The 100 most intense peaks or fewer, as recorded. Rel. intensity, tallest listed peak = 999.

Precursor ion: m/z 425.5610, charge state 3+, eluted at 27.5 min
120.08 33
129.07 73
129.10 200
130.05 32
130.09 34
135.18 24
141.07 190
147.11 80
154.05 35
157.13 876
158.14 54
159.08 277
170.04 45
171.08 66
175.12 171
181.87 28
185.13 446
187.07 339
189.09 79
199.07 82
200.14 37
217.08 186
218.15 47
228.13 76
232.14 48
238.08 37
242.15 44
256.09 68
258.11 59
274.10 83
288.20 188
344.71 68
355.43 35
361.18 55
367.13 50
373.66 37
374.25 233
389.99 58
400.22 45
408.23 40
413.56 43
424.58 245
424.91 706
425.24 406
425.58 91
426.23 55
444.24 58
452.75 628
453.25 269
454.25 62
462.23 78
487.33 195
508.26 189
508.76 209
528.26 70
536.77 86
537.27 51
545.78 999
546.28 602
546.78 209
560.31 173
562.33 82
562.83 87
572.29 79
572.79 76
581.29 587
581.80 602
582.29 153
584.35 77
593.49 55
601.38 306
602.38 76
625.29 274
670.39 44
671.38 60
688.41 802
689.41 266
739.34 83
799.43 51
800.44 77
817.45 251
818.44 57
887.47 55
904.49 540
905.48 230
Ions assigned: y10++ (545.78), a2+ (157.13), y6+ (688.41), y8++ (452.75), y10++ isotope (546.28), y11++ isotope (581.80), y11++ (581.29), y8+ (904.49), b2+ (185.13), int(GE) (187.07), y5+ (601.38), int(GE-CO) (159.08), y8++ isotope (453.25), y6+ isotope (689.41), y7+ (817.45), y3+ (374.25), y9-H2O++ isotope (508.76), y10++ 2nd isotope (546.78), y4+ (487.33), y9-H2O++ (508.26), int(ES) (217.08), y10-H2O++ (536.77), int(GES) (274.10), int(ES-H2O) (199.07), y11-H2O++ (572.29), int(ES-CO) (189.09), y5-NH3+ (584.35), y5+ isotope (602.38), y11-H2O++ isotope (572.79), int(NL) (228.13), int(AG) (129.07), int(GES-H2O) (256.09), y6++ (344.71), y6-NH3+ (671.38), int(AGE) (258.11), a2+ isotope (158.14), y10-H2O++ isotope (537.27), y2+ (218.15), y7-H2O++ (400.22), y6-H2O+ (670.39), b3+ (242.15), y2-H2O+ (200.14)
Possible peptides:
1. LAGESESNLRKA, probability 99%
Chemical formula: C52H91N17O20 | Theoretical neutral mass: 1273.6626 Da | Precursor error: -1.1 ppm | Share of listed intensity explained: 69% | Bond coverage: 10 of 11 | Protein: Transitional endoplasmic reticulum ATPase (VCP, P55072) | Location: 278-289 | Species: Homo sapiens | Measured neutral mass: 1273.661 Da

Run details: The sample analysed here came from Homo sapiens. Tandem mass spectra were obtained by HCD.